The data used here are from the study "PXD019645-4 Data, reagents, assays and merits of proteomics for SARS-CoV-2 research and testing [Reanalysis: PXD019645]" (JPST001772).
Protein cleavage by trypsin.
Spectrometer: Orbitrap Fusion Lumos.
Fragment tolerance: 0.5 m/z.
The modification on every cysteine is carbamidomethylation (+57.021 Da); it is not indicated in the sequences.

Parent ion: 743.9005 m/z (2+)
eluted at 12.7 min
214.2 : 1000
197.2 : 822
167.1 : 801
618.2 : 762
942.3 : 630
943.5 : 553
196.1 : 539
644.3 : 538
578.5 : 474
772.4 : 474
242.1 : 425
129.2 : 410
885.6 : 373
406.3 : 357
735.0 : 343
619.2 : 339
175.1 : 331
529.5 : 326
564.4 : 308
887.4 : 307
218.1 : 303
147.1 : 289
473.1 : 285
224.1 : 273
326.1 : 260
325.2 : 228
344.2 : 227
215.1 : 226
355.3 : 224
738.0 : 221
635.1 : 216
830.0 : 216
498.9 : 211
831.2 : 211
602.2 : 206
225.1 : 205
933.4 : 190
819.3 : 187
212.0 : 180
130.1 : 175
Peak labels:
* 175.1 = y_1
* 529.5 = y_4
* 644.3 = y_5
* 772.4 = y_6
* 885.6 = y_7
* 344.2 = b_3
* 473.1 = b_4
* 602.2 = b_5
* 498.9 = y_8-H2O 2+
* 196.1 = b_2-NH3
* 326.1 = b_3-H2O
* 735.0 = parent-H2O 2+
First choice: [Gln->pyro-Glu]-QTMEELKDLLKR (prob. 99%)
Modified residues: cyclisation to pyroglutamate on the N-terminus | Theoretical neutral mass: 1485.7861 Da | Precursor mass error: +0.2 ppm | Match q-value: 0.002 | Measured neutral mass: 1485.786 Da | Residues whose order the peaks leave open: Q1-M3, L9-K11